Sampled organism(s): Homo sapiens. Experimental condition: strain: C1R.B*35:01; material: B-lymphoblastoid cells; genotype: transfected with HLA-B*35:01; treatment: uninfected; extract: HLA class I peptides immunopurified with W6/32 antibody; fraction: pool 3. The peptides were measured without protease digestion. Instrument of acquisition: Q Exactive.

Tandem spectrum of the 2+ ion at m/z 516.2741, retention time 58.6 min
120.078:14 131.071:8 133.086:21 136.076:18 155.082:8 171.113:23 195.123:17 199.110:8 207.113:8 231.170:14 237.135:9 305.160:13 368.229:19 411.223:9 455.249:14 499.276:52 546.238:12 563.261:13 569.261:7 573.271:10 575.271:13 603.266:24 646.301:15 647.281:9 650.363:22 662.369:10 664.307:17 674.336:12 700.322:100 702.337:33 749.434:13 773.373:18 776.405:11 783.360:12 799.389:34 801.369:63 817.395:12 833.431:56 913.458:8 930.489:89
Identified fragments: y2 +VL 231.17; y3 +H 368.23; y5 +FF 662.37; y6 +N 776.41; y7 +G 833.43; y8 +P 930.49; b2 +TP 199.11; b6 664.31; b7 +H 801.37; y8-NH3 913.46; b6-H2O 646.30; b6-NH3 647.28; b7-H2O 783.36; a2 171.11; a7 773.37; internal PG 155.08; internal HV 237.14; internal PGNFF 563.26; internal PGNFFH 700.32
Best hit: TPGNFFHVL
How sure: confident
Monoisotopic mass: 1030.5236 Da
Mass error: +9.7 ppm
Cleavages seen: 6 of 8
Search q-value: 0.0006
Protein: 2-oxoglutarate dehydrogenase complex component E1 (OGDH, Q02218)
Position in protein: 834-842
Precursor neutral mass: 1030.534 Da